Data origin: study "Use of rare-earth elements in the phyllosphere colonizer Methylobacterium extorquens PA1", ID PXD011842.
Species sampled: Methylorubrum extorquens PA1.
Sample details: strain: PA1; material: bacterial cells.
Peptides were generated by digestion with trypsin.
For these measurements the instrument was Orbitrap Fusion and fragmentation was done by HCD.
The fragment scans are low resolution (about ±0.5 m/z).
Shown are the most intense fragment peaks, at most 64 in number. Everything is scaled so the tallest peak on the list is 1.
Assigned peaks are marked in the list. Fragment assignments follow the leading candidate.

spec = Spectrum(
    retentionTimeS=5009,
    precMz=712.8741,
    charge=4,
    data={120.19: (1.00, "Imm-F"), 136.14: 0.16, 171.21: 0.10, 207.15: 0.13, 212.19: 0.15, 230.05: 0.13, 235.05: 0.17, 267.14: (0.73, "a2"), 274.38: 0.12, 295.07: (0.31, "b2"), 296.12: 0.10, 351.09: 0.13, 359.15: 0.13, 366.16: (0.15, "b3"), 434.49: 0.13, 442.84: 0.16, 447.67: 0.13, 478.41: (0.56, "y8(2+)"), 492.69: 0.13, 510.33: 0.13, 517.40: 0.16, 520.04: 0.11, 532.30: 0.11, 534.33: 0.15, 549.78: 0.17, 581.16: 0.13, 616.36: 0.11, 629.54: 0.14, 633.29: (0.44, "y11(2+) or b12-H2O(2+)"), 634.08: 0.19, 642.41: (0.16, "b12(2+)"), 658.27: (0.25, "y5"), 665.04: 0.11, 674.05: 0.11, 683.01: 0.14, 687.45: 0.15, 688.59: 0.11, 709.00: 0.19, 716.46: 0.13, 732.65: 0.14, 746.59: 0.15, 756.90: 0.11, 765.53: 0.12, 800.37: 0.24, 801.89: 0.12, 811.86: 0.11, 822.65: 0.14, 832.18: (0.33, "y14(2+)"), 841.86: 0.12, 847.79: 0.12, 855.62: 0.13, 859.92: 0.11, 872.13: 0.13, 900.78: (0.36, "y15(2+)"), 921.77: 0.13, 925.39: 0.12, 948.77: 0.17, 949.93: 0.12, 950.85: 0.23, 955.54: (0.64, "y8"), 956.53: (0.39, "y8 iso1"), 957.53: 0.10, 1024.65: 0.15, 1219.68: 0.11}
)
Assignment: FFATGISLIVHPWNPNVPTVHMNTR
Confidence: 0.90
Modifications: none
Molecular formula: C132H198N36O33S
Theoretical neutral mass: 2847.4643 Da
Intensity explained: 43%
Backbone bonds with an ion: 7 of 24
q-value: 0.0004
Order taken from the database: T4-V10, W13-V17, P18-V20, H21-R25